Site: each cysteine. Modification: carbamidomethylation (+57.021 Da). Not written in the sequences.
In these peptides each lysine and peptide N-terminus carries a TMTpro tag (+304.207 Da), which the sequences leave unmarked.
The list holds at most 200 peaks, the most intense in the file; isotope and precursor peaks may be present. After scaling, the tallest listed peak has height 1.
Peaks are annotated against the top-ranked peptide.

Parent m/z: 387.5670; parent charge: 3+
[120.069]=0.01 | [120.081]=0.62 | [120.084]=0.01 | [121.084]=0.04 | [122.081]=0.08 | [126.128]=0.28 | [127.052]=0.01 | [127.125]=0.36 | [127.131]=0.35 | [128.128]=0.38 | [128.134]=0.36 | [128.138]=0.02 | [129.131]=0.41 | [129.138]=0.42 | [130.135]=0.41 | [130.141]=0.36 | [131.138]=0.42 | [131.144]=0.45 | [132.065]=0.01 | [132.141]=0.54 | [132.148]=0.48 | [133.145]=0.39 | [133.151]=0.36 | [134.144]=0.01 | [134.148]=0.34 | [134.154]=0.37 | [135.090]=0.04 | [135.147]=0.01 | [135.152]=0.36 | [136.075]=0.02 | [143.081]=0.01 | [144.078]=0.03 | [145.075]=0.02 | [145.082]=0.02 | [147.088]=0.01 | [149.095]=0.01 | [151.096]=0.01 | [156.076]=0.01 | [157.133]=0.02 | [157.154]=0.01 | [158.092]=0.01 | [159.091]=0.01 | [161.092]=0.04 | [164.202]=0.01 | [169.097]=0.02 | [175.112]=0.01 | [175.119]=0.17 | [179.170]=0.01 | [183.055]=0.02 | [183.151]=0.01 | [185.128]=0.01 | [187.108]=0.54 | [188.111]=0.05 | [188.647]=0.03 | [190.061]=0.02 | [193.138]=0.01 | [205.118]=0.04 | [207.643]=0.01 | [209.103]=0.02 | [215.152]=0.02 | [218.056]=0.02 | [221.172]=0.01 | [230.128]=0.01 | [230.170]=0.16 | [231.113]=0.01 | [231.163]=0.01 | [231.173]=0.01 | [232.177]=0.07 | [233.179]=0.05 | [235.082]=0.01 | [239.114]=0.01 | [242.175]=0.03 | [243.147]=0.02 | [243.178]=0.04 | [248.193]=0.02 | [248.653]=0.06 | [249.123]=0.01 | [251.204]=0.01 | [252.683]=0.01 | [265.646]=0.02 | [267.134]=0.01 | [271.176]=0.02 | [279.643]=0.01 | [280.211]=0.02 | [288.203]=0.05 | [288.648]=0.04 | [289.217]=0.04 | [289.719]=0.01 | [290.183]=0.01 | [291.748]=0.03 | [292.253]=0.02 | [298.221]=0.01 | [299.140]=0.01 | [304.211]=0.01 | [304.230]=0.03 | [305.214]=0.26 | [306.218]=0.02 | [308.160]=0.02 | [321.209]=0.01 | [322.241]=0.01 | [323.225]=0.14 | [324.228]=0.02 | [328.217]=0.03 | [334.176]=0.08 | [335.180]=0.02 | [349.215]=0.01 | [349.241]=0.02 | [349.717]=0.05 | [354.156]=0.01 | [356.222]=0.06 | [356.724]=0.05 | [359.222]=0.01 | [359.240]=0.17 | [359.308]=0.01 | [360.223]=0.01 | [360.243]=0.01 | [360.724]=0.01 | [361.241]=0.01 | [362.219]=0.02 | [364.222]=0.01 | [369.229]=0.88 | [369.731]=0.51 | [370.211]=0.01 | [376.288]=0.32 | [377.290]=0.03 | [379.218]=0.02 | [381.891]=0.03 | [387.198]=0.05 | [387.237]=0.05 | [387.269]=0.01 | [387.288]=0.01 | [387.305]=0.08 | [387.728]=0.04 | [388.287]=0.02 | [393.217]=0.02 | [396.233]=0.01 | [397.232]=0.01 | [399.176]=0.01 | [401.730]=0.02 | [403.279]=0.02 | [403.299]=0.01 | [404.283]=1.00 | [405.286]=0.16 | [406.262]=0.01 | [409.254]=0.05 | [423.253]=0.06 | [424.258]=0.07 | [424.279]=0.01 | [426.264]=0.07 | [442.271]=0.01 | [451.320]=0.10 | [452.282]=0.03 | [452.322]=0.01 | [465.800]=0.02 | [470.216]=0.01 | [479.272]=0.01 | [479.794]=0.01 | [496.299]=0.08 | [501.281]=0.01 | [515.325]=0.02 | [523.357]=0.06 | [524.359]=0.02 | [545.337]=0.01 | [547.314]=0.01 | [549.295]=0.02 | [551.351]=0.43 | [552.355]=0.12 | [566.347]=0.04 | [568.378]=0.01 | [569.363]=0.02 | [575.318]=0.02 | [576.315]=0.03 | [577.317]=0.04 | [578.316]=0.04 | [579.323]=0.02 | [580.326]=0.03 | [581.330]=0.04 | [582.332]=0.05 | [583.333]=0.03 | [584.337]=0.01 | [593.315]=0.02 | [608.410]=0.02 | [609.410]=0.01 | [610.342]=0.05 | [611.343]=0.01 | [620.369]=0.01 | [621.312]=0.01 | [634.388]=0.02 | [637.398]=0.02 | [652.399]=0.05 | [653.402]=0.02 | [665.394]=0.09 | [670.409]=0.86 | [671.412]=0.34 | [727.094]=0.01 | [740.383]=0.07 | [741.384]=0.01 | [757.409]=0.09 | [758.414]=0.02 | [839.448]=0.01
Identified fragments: 175.119 y1, 288.203 y2, 359.240 y3, 496.299 y4, 248.653 y4^2+, 610.342 y5, 757.409 y6, 404.283 b1, 551.351 b2, 665.394 b3, 401.730 b4^2+, 158.092 y1-NH3, 271.176 y2-NH3, 479.272 y4-NH3, 593.315 y5-NH3, 740.383 y6-NH3, 393.217 b4-NH3^2+, 376.288 a1, 523.357 a2, 637.398 a3, 381.891 parent-NH3^3+, 157.133 internal AI-CO, 185.128 internal AI, 209.103 internal HA, 399.176 internal FNH, 470.216 internal FNHA, 120.081 imm F, 305.214 intact tag, 126.128 tag reporter, 127.125 tag reporter, 127.131 tag reporter, 128.128 tag reporter, 128.134 tag reporter, 128.138 tag reporter, 129.131 tag reporter, 129.138 tag reporter, 130.135 tag reporter, 130.141 tag reporter, 131.138 tag reporter, 131.144 tag reporter, 132.141 tag reporter, 132.148 tag reporter, 133.145 tag reporter, 133.151 tag reporter, 134.144 tag reporter, 134.148 tag reporter, 134.154 tag reporter, 135.147 tag reporter, 135.152 tag reporter, 121.084 imm F isotope, 306.218 intact tag isotope, 360.243 y3 isotope, 377.290 a1 isotope, 405.286 b1 isotope, 524.359 a2 isotope, 552.355 b2 isotope, 611.343 y5 isotope, 741.384 y6-NH3 isotope, 758.414 y6 isotope
Rank 1: VFNHAIR 0.99
Calculated monoisotopic mass: 1159.6787 Da
Error: +0.4 ppm
Explained intensity: 63%
Cleavages seen: 6 of 6
Organism: Mus musculus
Neutral mass: 1159.679 Da
Termini: one end was not made by the enzyme

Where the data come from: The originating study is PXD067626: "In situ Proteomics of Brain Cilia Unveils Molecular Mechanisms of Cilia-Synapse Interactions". Derived from Mus musculus. Experimental condition: extract: streptavidin-enriched biotinylated proteins; fraction: fraction 11. The enzyme used for digestion was trypsin. The experiment used HCD for fragmentation.